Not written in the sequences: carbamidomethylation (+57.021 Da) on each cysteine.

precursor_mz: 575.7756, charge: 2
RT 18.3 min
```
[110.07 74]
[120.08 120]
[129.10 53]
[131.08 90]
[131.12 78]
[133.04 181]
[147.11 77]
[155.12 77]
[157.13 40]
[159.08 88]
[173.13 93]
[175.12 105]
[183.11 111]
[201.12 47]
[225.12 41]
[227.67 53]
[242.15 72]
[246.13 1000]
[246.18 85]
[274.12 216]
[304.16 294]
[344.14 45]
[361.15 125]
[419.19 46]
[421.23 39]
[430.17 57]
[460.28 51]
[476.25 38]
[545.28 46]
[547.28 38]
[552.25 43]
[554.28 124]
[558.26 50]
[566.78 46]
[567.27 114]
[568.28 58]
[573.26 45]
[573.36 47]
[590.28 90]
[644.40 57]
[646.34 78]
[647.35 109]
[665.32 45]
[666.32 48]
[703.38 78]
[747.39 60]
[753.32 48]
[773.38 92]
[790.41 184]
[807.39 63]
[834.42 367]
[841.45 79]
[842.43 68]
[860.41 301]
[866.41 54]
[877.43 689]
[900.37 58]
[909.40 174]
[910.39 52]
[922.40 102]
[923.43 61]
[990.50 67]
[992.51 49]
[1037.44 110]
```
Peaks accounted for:
| m/z | ion |
|---|---|
| 246.13 | a2 |
| 877.43 | y7 |
| 860.41 | y7-NH3 |
| 304.16 | y2 |
| 274.12 | b2 |
| 790.41 | y6 |
| 133.04 | a1 |
| 361.15 | b3 |
| 567.27 | p-NH3 2+ |
| 183.11 | internal LS-H2O |
| 175.12 | y1 |
| 173.13 | internal LS-CO |
| 773.38 | y6-NH3 |
| 590.28 | y4 |
| 703.38 | y5 |
| 990.50 | y8 |
| 430.17 | b4-H2O |
| 201.12 | internal LS |
| 419.19 | y3 |
| 566.78 | p-H2O 2+ |
| 573.26 | y4-NH3 |
Proposed sequence: CLSSLK[+43.0058]DER - strong
Mods: carbamylation on K6
Calculated monoisotopic mass: 1149.5448 Da
Error: -7.1 ppm
Explained intensity: 55%
Backbone bonds with an ion: 8 of 8
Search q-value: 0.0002
Protein match: 6-phosphogluconate dehydrogenase, decarboxylating (PGD, P52209)
Residues: 289-297
Species: Homo sapiens
Order not shown by the fragments: none

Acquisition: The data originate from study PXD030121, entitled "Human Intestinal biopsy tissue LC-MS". The sample is from Homo sapiens. Conditions of this sample: material: colon biopsy tissue; clinical group: severe ulcerative colitis; treatment: none (no infliximab history). Digest: trypsin. Fragment spectra were generated by HCD and measured on Orbitrap Exploris 480.